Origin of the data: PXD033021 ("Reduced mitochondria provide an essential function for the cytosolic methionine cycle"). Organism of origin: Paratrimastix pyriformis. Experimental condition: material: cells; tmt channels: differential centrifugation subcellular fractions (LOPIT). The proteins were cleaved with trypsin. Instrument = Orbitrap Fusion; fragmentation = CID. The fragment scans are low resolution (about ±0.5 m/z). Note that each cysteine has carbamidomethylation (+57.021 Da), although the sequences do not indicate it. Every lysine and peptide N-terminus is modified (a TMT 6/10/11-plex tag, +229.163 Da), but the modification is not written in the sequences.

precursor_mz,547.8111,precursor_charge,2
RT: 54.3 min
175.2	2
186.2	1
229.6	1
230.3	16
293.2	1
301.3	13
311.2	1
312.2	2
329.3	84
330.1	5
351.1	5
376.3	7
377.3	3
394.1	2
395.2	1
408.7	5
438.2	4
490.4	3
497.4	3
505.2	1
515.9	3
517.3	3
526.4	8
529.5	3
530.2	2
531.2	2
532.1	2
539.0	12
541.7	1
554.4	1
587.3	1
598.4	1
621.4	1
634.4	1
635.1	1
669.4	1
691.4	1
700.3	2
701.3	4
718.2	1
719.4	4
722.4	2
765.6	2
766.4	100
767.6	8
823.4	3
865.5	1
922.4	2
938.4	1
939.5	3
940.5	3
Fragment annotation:
175.2,y1 +R
766.4,y8
497.4,b3 +VPA
823.4,b7
312.2,y3-NH3
301.3,a1
526.4,a4
329.3,y3 or b1
539.0,precursor-H2O++
Candidate: VPAGPDGPR
Match probability: 99%
Modifications: only the fixed ones; Molecular formula: C45[13C]4H80N13[15N]O14; Explained intensity: 66%; Backbone bonds with an ion: 4 of 8